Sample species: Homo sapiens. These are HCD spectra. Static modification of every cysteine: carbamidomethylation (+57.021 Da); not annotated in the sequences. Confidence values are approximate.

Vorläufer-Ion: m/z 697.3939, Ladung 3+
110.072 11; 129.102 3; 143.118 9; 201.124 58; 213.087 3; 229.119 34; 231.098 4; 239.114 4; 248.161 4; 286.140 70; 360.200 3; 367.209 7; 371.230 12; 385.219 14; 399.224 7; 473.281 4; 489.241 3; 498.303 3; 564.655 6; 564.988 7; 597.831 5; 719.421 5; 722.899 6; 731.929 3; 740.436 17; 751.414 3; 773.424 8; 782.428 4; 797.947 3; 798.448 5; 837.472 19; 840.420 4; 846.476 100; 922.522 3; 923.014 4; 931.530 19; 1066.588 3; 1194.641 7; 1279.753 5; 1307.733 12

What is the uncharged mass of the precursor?
(m/z − 1.00728) × 3 = 2089.160 Da.

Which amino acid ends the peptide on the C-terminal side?
Lysine [K].

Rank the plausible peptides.
DIGIPDATGRLEILQIHTK
Posterior probability: 99%

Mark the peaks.
110.07	immonium H
129.10	y1-H2O
201.12	a2
213.09	PD internal
229.12	b2
239.11	HT internal
248.16	y2
286.14	b3
367.21	y3-H2O
371.23	a4
385.22	y3
399.22	b4
498.30	y4
731.93	y13-NH3(2+)
740.44	y13(2+)
797.95	y14(2+)
798.45	y14(2+) iso1
837.47	y15-H2O(2+)
846.48	y15(2+)
922.52	y17-H2O(2+)
923.01	y17-NH3(2+)
931.53	y17(2+)

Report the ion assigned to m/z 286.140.
That's b3 at m/z 286.140, in other words the first 3 residues (DIG), charge 1+.

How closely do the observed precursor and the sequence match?
Calc. m/z 697.3917, error +3.2 ppm.

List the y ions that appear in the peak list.
y2, y3, y4, y13, y14, y15 and y17.

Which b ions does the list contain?
b2, b3 and b4.